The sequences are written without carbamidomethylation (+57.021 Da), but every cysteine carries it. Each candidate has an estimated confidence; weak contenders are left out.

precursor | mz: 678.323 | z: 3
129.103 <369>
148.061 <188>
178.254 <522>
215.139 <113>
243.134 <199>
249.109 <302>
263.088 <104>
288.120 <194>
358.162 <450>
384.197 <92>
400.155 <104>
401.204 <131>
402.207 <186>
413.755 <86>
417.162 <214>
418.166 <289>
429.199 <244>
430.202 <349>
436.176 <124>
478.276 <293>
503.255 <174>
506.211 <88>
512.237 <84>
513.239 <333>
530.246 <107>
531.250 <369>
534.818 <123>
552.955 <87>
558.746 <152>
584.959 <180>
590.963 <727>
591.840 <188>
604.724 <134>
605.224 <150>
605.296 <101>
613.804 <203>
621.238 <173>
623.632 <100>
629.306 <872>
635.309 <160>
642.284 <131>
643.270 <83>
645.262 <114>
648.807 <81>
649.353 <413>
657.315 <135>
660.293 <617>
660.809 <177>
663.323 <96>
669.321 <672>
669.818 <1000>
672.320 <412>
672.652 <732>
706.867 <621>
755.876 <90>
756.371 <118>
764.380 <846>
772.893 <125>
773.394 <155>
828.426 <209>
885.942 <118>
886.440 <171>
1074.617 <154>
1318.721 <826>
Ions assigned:
mz,ion
148.061,y1 +E
263.088,y2 +D
506.211,y4 +KD
621.238,y5 +D
413.755,b7^2+
478.276,b8^2+ +E
534.818,b9^2+ +L
591.840,b10^2+ +N
649.353,b11^2+ +D
706.867,b12^2+ +D
764.380,b13^2+ +D
828.426,b14^2+ +K
885.942,b15^2+ +D
672.320,parent-H2O^3+
672.652,parent-NH3^3+
886.440,b15^2+ 13C
Assignment: RRKSQVAELNDDDKDDE (0.99)
Modified residues: none | Calculated mass: 2031.9457 Da | Matched intensity: 28% | Backbone bonds with an ion: 10 of 16 | Organism: Homo sapiens | Measured neutral mass: 2031.947 Da | Order not fixed by the main ion series: R1-A7

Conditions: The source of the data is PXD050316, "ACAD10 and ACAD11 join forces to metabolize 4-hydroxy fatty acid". Organism: Homo sapiens. Protease used: Glu-C. Setup: Orbitrap Fusion Lumos, HCD.